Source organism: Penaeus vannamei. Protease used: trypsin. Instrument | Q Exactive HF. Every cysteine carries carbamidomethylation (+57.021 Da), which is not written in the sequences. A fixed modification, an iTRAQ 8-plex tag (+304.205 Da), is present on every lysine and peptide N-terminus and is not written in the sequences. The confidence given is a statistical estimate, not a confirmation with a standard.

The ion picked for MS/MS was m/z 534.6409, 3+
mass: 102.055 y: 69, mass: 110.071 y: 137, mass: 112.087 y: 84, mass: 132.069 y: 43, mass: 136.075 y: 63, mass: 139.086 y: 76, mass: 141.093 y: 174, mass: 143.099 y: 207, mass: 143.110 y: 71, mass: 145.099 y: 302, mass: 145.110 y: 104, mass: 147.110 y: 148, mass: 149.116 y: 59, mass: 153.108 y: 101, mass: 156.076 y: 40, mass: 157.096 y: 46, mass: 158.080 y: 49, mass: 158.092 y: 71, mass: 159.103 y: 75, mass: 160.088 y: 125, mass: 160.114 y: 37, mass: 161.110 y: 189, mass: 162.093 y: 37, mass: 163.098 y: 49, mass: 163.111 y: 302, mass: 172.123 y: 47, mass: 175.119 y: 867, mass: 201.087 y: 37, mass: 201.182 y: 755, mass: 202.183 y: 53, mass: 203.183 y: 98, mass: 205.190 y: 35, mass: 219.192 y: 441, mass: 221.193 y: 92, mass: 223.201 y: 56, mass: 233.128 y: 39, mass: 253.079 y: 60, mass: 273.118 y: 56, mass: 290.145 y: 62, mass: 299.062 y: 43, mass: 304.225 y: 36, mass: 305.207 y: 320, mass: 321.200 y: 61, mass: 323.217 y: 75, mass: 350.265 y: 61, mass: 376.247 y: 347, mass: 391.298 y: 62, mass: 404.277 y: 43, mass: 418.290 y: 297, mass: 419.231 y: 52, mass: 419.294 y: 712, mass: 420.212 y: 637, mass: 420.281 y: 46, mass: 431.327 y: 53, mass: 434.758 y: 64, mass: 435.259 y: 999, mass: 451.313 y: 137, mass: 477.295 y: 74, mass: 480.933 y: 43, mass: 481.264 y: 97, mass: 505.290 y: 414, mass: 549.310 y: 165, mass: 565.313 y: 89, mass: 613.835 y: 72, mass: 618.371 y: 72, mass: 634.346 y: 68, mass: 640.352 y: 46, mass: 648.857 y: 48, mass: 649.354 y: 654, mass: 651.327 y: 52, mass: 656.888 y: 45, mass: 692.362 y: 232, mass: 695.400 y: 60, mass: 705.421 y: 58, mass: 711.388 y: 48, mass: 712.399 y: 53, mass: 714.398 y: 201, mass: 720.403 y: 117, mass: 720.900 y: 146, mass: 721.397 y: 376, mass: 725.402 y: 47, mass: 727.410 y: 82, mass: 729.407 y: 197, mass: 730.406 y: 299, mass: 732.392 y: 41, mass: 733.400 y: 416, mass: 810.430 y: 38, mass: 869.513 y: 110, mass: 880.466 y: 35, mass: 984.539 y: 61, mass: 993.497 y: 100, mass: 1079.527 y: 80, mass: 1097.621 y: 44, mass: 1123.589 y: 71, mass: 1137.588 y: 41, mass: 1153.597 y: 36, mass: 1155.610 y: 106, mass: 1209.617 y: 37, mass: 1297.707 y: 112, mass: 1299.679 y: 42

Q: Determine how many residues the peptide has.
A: 8 residues.

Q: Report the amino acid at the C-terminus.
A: Residue: arginine (R).

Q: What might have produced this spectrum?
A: AEIDFKDR (confidence 0.99)

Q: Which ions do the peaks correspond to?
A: 175.119 -> y1, 290.145 -> y2, 869.513 -> y4, 435.259 -> y4(2+), 984.539 -> y5, 1097.621 -> y6, 549.310 -> y6(2+), 613.835 -> y7(2+), 376.247 -> b1, 505.290 -> b2, 618.371 -> b3, 733.400 -> b4, 880.466 -> b5, 656.888 -> b6(2+), 714.398 -> b7(2+), 158.092 -> y1-17, 273.118 -> y2-17, 705.421 -> y3-17, 477.295 -> a2, 695.400 -> int. DFK, 810.430 -> int. DFKD, 102.055 -> immonium E, 112.087 -> immonium R-17